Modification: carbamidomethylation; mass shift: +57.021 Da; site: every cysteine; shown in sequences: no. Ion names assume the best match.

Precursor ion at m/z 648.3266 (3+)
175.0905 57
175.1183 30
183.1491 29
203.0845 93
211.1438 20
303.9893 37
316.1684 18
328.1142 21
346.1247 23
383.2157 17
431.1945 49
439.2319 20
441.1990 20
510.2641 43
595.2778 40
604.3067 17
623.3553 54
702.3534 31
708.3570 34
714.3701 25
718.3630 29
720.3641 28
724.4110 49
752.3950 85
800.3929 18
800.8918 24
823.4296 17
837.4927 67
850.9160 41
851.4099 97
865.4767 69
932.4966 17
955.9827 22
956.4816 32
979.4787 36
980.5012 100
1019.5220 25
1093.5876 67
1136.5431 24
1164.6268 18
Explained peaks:
| m/z | ion |
|---|---|
| 595.2778 | y5 |
| 850.9160 | y14 2+ |
| 1164.6268 | b9 |
Candidate peptides:
- ELMLCYLIKPSTMTDK, 60%
- ESRRCAPVALRPGCTGR, 15%
More than one peptide fits the precursor and some of the fragments.
Precursor neutral mass: 1941.958 Da
Apparently also in the isolation window: MALDIEIATYR (2+, m/z 648.34): y1 175.1183, b2 203.0845, b3 316.1684, b4 431.1945, y3 439.2319, y4 510.2641, y5 623.3553, y6 752.3950, y7 865.4767, y8 980.5012, y9 1093.5876

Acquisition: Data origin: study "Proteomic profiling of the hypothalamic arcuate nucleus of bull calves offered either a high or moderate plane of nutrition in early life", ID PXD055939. Species of origin: Bos taurus. Experimental condition: material: hypothalamic arcuate nucleus. The enzyme used for digestion was trypsin. Fragmentation: HCD; instrument: Q Exactive HF.